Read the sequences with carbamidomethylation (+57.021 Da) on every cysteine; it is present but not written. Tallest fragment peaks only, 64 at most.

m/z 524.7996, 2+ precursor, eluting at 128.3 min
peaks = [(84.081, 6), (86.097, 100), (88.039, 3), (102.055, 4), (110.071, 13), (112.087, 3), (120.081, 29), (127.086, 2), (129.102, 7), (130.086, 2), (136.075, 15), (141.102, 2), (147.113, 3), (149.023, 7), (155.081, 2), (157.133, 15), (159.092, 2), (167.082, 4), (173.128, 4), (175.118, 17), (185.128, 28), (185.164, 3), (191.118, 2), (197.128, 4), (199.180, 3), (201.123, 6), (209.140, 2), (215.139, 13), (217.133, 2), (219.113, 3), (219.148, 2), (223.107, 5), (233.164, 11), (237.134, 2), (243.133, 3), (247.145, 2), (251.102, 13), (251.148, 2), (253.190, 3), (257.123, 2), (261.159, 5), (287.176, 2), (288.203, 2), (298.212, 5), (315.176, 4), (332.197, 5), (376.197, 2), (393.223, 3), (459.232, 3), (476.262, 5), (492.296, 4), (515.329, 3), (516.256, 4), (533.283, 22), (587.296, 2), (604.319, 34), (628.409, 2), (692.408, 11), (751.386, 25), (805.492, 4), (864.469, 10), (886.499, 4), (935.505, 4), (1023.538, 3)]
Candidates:
- LALFAGPFGR	0.99
Chemical formula: C51H77N13O11
Monoisotopic mass: 1047.5866 Da
Error: -1.8 ppm
Cleavages seen: 7 of 9
Source protein: Dimethylargininase (A0A5K4F1Q9)
Protein positions: 269-278
Organism: Schistosoma mansoni
Neutral mass: 1047.585 Da
Order taken from the database: P7-G9
Marked peaks:
| m/z | ion |
|---|---|
| 175.12 | y1 +R |
| 476.26 | y4 +PFG |
| 533.28 | y5 +G |
| 604.32 | y6 +A |
| 751.39 | y7 +F |
| 376.20 | y7++ |
| 864.47 | y8 +L |
| 935.51 | y9 +A |
| 185.13 | b2 +LA |
| 298.21 | b3 +L |
| 459.23 | y4-NH3 |
| 516.26 | y5-NH3 |
| 587.30 | y6-NH3 |
| 157.13 | a2 |
| 127.09 | internal-GP-CO |
| 155.08 | internal-GP |
| 191.12 | internal-FA-CO |
| 219.11 | internal-FA |
| 233.16 | internal-LF-CO |
| 261.16 | internal-LF |
| 332.20 | internal-ALF |
| 86.10 | imm. L/I |
| 112.09 | imm. R-NH3 |
| 120.08 | imm. F |

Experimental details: The sample originates from Schistosoma mansoni. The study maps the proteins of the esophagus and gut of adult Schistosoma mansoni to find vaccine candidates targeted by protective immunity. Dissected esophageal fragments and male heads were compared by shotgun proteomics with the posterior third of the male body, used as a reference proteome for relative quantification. Recorded for this sample: material: male posterior third (back end); time: adult, 45 days after mouse infection; sex: male. Enzymatic digestion was performed using trypsin.